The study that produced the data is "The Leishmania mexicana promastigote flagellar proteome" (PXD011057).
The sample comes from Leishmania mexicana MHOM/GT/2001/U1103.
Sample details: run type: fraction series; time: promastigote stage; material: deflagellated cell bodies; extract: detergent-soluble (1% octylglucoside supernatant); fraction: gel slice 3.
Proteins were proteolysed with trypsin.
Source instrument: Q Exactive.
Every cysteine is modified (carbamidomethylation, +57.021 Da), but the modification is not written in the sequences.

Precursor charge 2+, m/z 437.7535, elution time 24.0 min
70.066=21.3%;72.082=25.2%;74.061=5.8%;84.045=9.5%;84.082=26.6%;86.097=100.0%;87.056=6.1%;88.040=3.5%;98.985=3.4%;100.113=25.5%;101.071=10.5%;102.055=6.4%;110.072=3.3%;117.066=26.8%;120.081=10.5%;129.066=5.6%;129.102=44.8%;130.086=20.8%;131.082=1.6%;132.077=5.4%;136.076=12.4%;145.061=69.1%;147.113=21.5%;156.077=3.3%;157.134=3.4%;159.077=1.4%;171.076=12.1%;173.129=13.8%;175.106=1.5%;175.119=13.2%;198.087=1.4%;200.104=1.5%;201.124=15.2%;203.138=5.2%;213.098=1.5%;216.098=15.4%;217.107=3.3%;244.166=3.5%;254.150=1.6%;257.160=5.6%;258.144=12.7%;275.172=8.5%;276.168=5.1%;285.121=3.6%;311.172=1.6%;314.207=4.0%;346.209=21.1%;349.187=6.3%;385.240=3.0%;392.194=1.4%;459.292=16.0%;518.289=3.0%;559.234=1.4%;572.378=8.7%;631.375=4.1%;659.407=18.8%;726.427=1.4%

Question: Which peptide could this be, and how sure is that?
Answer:
* SGASLLAQK (confidence 0.99)

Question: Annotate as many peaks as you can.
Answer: {"imm Q-NH3": 84.045, "imm K-NH3": 84.082, "imm L/I": 86.097, "imm Q": 101.071, "a2": 117.066, "int(GA)": 129.066, "y1-H2O": 129.102, "y1-NH3": 130.086, "int(AS-CO)": 131.082, "b2": 145.061, "y1": 147.113, "int(AS)": 159.077, "int(SL-CO)": 173.129, "b3-H2O": 198.087, "int(AQ)": 200.104, "int(SL)": 201.124, "b3": 216.098, "y2-H2O": 257.160, "y2-NH3": 258.144, "y2": 275.172, "b4-H2O": 285.121, "int(SLL)": 314.207, "y3": 346.209, "y4": 459.292, "y5": 572.378, "y6": 659.407}

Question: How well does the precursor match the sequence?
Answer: Referenced to the computed m/z of 437.7533, the error is +0.5 ppm.